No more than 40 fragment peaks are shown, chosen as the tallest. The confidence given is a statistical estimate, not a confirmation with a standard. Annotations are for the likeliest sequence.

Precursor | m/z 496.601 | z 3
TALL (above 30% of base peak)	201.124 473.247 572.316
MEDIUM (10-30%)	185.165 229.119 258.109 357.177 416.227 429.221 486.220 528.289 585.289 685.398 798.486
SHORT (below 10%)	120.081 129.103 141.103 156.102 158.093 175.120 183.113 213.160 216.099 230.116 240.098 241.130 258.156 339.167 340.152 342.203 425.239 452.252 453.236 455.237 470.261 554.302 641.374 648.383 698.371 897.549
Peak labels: 158.093 -> y1-NH3 | 175.120 -> y1 | 201.124 -> a2 | 229.119 -> b2 | 258.156 -> y2-H2O | 339.167 -> b3-H2O | 340.152 -> b3-NH3 | 342.203 -> int EVI | 357.177 -> b3 | 470.261 -> int IQEV | 486.220 -> b4 | 585.289 -> b5 | 698.371 -> b6
Best candidate: DIQEVILVGGM[+57.0215]TR - 70%
Precursor neutral mass: 1486.781 Da

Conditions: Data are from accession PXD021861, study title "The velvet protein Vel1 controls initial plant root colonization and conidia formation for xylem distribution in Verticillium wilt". Organism(s): Verticillium dahliae JR2. Sample conditions: strain: JR2; material: mycelium; medium: potato dextrose medium; time: 72 h growth; extract: GFP-Trap affinity pull-down. Digested with trypsin. Spectrometer: Q Exactive HF. Where isotope peaks gave a fragment's charge, it was converted to its singly charged m/z.